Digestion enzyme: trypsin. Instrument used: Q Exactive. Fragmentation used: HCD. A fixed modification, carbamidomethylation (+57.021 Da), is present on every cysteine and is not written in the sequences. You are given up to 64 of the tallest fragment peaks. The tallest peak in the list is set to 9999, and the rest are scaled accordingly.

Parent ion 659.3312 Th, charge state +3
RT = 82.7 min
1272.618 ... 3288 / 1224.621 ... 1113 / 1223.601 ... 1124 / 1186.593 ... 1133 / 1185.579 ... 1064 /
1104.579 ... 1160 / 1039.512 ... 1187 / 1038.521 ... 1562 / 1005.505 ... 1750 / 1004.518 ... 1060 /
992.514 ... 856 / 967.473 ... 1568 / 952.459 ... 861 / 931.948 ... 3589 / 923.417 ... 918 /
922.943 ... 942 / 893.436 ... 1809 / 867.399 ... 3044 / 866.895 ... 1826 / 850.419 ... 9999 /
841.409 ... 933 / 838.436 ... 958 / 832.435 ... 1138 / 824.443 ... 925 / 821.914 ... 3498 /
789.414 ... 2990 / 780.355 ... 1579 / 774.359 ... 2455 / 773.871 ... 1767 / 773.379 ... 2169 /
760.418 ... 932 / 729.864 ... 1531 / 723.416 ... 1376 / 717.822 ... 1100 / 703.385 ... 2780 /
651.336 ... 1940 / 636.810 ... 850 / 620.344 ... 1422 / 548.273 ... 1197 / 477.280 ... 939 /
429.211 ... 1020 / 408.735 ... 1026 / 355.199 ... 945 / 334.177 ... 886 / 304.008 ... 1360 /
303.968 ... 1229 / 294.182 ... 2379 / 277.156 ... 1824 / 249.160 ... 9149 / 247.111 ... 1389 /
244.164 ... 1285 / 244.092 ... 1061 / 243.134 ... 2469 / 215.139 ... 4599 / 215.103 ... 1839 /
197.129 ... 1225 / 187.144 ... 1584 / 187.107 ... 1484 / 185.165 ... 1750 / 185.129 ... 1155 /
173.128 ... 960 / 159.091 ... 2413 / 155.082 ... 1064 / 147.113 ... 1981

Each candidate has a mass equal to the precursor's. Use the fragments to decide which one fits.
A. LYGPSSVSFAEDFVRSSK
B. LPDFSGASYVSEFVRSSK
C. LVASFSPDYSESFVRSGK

Answer: A
Per candidate, the matched b and y ions number 16 for A, 4 for B and 2 for C.

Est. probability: 0.99
Interpreted peaks:
147.11: y1
155.08: int GP
187.11: int SV
249.16: a2
277.16: b2
334.18: b3
477.28: y4
548.27: y15+++
636.81: y11++
723.42: y6
729.86: y13++
773.38: y14++
821.91: y15++
838.44: y7
841.41: y16-H2O++
850.42: y16++
922.94: y17-H2O++
931.95: y17++
967.47: y8
1038.52: y9
1185.58: y10
1186.59: y10 isotope
1272.62: y11